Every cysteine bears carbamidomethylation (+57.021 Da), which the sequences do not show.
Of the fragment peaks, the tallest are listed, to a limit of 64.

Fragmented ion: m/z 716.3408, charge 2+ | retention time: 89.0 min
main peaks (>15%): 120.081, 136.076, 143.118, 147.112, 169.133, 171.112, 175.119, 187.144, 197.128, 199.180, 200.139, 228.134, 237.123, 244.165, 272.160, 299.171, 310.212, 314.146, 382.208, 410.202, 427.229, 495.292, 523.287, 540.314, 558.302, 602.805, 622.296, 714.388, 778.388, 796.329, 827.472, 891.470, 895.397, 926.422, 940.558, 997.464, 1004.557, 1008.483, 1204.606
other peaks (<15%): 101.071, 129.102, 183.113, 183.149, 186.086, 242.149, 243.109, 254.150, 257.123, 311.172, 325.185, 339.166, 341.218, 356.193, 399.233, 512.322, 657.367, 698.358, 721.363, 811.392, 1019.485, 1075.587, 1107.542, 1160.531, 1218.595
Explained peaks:
| m/z | ion |
|---|---|
| 147.112 | y1 +K |
| 244.165 | y2 +P |
| 811.392 | y7 |
| 926.422 | y8 +D |
| 997.464 | y9 +A |
| 1160.531 | y10 +Y |
| 171.112 | b2 +VA |
| 272.160 | b3 +T |
| 129.102 | y1-H2O |
| 254.150 | b3-H2O |
| 143.118 | a2 |
| 120.081 | F immonium |
| 136.076 | Y immonium |
Ranked matches:
1. VATYADSFEGFPK: 90%
Chemical formula: C67H94N14O21
Calculated monoisotopic mass: 1430.6718 Da
Backbone bonds with an ion: 7 of 12
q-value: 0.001
Precursor neutral mass: 1430.667 Da
Peptide ends: one end was not made by the enzyme
Order not fixed by the main ion series: V1-A2, S7-F11

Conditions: The sample was digested using trypsin. The technique used to fragment the peptides was HCD.